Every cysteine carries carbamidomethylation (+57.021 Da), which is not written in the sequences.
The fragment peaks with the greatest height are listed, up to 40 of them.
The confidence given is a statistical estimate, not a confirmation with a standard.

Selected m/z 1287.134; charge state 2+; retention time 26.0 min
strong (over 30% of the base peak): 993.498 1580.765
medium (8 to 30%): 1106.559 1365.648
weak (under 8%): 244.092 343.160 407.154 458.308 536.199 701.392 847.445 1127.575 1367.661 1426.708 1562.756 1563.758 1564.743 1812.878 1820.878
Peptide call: no reliable match
Observed mass: 2572.253 Da

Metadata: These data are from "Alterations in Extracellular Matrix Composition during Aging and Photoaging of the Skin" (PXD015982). The sample comes from Homo sapiens. Proteolysis: trypsin. Measurements were performed with LTQ Orbitrap Velos as the instrument.